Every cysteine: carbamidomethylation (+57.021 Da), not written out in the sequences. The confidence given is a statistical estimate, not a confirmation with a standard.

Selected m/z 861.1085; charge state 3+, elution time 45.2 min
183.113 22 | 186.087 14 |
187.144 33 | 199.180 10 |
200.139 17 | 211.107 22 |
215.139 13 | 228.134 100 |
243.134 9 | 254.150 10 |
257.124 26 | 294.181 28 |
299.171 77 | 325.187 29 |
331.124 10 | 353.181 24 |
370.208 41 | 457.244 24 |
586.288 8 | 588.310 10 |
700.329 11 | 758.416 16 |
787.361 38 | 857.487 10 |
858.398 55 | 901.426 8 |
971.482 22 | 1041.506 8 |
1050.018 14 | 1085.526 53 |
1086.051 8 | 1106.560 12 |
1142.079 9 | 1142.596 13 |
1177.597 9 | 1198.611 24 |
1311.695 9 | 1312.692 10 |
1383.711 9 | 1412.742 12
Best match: LNAAIEEQGDKTLINLASNEYFK
Estimated confidence: 0.99
Mods: none
Molecular formula: C114H181N29O39
Error: -1.3 ppm
Matched intensity: 84%
Bonds covered: 15 of 22
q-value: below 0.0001
From protein: UPF0246 protein VSAL_I2547 (VSAL_I2547, B6EKX9)
Location: 155-177
Precursor neutral mass: 2580.304 Da
Residues whose order the peaks leave open: L1-N2, E6-K11, F22-K23
Ion assignments:
183.113 22 (?) | 186.087 14 (int(NA)) |
187.144 33 (int(TL-CO)) | 199.180 10 (?) |
200.139 17 (a_2) | 211.107 22 (b_2-NH3) |
215.139 13 (int(TL)) | 228.134 100 (b_2) |
243.134 9 (int(IE)) | 254.150 10 (?) |
257.124 26 (int(NAA)) | 294.181 28 (y_2) |
299.171 77 (b_3) | 325.187 29 (?) |
331.124 10 (int(SNE)) | 353.181 24 (b_4-NH3) |
370.208 41 (b_4) | 457.244 24 (y_3) |
586.288 8 (y_4) | 588.310 10 (?) |
700.329 11 (y_5) | 758.416 16 (?) |
787.361 38 (y_6) | 857.487 10 (?) |
858.398 55 (y_7) | 901.426 8 (?) |
971.482 22 (y_8) | 1041.506 8 (y_18-NH3²⁺) |
1050.018 14 (y_18²⁺) | 1085.526 53 (y_9) |
1086.051 8 (?) | 1106.560 12 (y_19²⁺) |
1142.079 9 (y_20²⁺) | 1142.596 13 (?) |
1177.597 9 (y_21²⁺) | 1198.611 24 (y_10) |
1311.695 9 (y_11) | 1312.692 10 (y_11+i) |
1383.711 9 (b_13) | 1412.742 12 (y_12)

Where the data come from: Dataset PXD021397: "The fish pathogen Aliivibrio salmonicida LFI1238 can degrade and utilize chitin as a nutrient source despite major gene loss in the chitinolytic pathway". Species: Aliivibrio salmonicida LFI1238. Recorded for this sample: strain: LFI1238; medium: minimal medium with 1% beta-chitin as sole carbon source; time: mid-exponential phase. Protease used: trypsin. The peptide ions were fragmented by HCD; the mass spectrometer was Q Exactive.